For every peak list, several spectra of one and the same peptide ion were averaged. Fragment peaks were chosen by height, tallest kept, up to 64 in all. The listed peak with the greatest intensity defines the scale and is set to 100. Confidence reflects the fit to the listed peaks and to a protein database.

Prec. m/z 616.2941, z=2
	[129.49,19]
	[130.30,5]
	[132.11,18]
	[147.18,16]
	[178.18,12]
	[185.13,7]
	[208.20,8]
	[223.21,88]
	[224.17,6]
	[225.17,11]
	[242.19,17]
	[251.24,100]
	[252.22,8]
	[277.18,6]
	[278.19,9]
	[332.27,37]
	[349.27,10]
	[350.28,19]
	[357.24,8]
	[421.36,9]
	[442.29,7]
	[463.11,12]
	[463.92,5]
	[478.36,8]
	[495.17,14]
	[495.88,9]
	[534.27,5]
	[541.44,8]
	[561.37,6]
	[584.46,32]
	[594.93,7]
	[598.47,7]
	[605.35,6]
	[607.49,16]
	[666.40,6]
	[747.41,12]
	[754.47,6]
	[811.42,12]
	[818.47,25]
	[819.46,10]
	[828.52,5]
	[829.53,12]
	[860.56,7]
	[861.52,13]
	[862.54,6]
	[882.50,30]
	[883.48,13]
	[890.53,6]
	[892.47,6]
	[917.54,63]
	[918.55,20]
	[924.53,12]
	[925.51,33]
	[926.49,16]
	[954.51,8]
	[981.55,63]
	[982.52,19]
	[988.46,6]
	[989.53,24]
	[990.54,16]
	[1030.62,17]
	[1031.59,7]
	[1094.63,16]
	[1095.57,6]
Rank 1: HLVAGEM(+15.99)EAMK
Confidence in the match: confident
Lower-ranked matches: n/a
Formula: C51H86N14O17S2
Explained intensity: 43%
Residues the ladder does not order: G5-E8
Fragment assignments: y1 = 147.18 | a2 = 223.21 | b2 = 251.24 | y2 = 278.19 | b3-H2O = 332.27 | y3 = 349.27 | b3 = 350.28 | b4 = 421.36 | y4 or b5 = 478.36 | y7 = 811.42 | y8 = 882.50 | b9 = 954.51 | y9 = 981.55 | y9+i = 982.52 | y10 = 1094.63 | y10+i = 1095.57

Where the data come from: The sample was prepared from Zea mays. Fragmentation by HCD. Fragment m/z values are accurate only to about 0.5.